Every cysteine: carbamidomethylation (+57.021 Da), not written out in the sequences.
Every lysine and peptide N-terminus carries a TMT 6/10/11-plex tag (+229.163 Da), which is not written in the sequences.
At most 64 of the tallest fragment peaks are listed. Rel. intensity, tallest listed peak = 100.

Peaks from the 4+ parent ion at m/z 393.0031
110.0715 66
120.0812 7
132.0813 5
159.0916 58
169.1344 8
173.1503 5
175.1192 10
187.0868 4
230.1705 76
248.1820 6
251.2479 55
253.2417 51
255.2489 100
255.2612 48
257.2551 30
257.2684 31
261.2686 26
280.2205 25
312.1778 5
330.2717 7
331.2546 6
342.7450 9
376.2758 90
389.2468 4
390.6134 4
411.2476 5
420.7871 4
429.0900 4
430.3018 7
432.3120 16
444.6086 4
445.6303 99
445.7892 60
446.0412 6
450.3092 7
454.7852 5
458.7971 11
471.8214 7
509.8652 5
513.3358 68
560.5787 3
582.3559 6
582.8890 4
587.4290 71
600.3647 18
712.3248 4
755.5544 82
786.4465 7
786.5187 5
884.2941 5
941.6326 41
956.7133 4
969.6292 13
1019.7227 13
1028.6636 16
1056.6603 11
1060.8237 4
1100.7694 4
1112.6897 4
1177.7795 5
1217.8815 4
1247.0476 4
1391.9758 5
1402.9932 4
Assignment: KPVWSHK [0.99]
Modified residues: only the fixed ones
Calculated mass: 1567.9807 Da
Error: +1.6 ppm
Intensity explained: 46%
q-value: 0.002
Source protein: Enoyl-CoA hydratase domain-containing protein 3, mitochondrial (A0A3Q2DQE2)
Residues: 283-289
Measured neutral mass: 1567.983 Da
Order taken from the database: none
Interpreted peaks: 376.28: y1, 755.55: a3, 230.17: intact tag, 587.43: b1, 513.34: y2, 110.07: imm(H), 159.09: imm(W), 941.63: a4, 600.36: y3, 1028.66: a5, 969.63: b4, 1056.66: b5, 342.75: b2(2+), 786.45: y4, 582.36: y3-H2O

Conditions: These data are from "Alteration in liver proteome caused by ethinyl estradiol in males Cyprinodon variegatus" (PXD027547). The sample was taken from Cyprinodon variegatus. Sample details: run type: fraction series; material: liver; sex: male; TMT mix: 5 ethinyl estradiol 100 ng/L pools and 5 solvent control (DMSO) pools; time: 7 days exposure. Proteins were cut into peptides with trypsin. The experiment used LTQ Orbitrap Elite as its mass spectrometer.